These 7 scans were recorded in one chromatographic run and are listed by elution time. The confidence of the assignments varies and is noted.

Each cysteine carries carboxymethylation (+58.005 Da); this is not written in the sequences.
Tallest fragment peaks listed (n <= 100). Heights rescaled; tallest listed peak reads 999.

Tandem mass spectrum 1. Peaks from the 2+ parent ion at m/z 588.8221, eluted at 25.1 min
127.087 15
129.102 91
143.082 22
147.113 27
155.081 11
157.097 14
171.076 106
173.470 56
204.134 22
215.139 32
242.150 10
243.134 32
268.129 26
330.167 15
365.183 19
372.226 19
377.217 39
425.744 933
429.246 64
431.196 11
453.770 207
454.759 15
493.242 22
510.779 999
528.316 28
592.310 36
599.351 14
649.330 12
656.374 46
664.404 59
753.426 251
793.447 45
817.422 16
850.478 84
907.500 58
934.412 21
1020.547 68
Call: no peptide assigned

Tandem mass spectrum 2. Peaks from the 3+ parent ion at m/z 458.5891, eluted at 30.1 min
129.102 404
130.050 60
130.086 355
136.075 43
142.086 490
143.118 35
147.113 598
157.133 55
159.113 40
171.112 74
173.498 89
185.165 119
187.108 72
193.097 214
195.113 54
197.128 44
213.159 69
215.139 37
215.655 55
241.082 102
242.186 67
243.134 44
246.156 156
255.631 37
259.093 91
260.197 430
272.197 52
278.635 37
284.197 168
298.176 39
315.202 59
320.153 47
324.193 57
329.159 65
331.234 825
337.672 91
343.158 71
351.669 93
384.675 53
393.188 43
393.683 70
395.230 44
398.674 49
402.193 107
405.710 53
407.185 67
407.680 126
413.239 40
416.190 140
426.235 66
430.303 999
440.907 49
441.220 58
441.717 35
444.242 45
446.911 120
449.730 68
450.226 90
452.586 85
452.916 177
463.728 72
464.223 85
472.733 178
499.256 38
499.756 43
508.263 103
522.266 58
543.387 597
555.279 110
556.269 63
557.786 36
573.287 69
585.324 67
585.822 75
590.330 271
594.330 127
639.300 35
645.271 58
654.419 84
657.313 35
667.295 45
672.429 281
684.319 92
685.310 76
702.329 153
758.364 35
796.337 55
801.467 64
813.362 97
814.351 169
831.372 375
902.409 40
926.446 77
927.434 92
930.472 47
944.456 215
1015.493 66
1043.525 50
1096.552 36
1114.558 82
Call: [Acetyl]-MM[Oxidation]SLPNVLIIGK
Chance of being right: 15%
Not ruled out: [Acetyl]-M[Oxidation]MSLPNVLIIGK, 10%
Too few site-determining ions to place the modification firmly.
Labelled peaks for the first candidate: 147.113 [y1]; 159.113 [y3++]; 430.303 [y4]; 215.655 [y4++]; 543.387 [y5]; 272.197 [y5++]; 831.372 [b7]; 944.456 [b8]; 129.102 [y1-H2O]; 130.086 [y1-NH3]; 187.108 [y2-NH3]; 813.362 [b7-H2O]; 814.351 [b7-NH3]; 926.446 [b8-H2O]; 927.434 [b8-NH3]; 452.586 [precursor-H2O+++]; 452.916 [precursor-NH3+++]; 284.197 [int. IIG]; 298.176 [int. SLP]

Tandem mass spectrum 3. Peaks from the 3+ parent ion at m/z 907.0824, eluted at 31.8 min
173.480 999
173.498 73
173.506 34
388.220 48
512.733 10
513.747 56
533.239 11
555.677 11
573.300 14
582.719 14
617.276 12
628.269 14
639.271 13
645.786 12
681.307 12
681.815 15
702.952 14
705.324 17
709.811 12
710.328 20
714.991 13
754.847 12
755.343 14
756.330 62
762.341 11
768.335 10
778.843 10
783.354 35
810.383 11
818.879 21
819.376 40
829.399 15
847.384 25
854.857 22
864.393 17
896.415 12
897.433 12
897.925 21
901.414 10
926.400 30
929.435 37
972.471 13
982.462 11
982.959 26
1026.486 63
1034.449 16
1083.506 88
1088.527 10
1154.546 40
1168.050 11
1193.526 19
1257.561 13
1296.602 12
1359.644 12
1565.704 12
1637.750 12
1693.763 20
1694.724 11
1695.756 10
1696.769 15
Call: no peptide assigned

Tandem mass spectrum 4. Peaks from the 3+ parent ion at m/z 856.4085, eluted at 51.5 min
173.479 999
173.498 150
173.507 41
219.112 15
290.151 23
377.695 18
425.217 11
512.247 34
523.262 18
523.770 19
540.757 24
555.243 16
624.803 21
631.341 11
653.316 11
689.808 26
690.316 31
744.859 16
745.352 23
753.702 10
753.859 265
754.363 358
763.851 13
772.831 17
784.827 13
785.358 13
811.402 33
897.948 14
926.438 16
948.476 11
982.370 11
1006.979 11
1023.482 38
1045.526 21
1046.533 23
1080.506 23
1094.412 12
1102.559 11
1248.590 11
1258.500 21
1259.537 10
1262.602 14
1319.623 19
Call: unknown

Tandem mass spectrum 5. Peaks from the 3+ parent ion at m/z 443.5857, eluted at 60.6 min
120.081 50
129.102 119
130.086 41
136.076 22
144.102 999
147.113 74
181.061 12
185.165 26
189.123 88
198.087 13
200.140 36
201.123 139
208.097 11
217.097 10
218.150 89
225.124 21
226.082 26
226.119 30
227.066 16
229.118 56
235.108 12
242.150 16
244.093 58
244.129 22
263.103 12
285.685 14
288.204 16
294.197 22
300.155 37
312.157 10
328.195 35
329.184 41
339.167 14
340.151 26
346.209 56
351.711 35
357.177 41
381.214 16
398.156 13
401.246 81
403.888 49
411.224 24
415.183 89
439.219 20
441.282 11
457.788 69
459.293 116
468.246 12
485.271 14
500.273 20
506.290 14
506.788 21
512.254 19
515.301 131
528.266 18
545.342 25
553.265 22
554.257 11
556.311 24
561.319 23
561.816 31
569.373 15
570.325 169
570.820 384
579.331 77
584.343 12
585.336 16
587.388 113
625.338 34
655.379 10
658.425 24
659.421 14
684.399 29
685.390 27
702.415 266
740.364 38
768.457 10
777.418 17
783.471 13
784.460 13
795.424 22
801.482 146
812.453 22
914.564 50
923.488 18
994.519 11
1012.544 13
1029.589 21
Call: no confident match

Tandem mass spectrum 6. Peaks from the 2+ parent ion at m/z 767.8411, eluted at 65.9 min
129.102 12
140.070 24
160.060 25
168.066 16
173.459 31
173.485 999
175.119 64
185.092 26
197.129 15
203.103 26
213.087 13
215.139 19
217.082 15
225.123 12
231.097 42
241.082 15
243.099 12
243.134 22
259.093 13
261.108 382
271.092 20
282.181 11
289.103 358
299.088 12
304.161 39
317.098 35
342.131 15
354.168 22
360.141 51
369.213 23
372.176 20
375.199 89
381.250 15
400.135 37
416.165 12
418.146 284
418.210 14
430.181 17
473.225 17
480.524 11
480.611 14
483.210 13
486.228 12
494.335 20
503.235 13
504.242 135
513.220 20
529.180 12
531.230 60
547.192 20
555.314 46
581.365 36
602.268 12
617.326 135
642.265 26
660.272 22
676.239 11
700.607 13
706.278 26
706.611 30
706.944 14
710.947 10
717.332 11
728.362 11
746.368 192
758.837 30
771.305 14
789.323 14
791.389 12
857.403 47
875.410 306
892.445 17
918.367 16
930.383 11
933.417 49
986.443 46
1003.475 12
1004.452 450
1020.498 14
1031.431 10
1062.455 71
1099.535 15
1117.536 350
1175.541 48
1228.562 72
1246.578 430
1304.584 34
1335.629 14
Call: no confident match

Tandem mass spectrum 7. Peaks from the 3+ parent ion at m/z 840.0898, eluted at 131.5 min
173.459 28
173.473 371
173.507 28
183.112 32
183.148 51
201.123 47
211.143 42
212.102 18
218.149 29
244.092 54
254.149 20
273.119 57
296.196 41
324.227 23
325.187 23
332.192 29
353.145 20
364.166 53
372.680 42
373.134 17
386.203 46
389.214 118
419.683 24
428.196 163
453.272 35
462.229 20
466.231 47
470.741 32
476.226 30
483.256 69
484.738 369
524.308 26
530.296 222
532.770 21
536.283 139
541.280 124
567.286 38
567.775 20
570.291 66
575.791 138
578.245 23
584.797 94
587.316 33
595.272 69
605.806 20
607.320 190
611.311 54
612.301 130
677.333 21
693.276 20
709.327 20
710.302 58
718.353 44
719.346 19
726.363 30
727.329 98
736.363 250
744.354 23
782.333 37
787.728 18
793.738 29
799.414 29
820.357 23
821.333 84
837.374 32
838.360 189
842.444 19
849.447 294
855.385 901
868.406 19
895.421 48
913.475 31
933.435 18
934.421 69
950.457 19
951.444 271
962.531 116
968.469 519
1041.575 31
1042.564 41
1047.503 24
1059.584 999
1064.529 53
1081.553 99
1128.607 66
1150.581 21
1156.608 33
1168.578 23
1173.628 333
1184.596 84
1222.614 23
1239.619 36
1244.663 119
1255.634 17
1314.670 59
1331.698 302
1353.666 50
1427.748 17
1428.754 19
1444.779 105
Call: not identified

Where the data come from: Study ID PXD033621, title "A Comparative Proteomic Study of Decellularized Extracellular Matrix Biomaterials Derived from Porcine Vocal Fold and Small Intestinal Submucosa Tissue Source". Organism of origin: Sus scrofa. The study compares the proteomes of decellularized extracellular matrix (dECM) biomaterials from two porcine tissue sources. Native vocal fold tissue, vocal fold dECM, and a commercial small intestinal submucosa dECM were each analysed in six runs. Vocal fold dECM made by NaCl lysis, nuclease and isopropanol washes, then cryomilling. Lysates run as a single stacking gel band, reduced with DTT, alkylated with iodoacetic acid, trypsin digested. Nano-LC C18 3 h gradient, Orbitrap Fusion, HCD top speed. Sample details: material: vocal fold; treatment: native (not decellularized). The digesting enzyme was trypsin. The instrument was Orbitrap Fusion.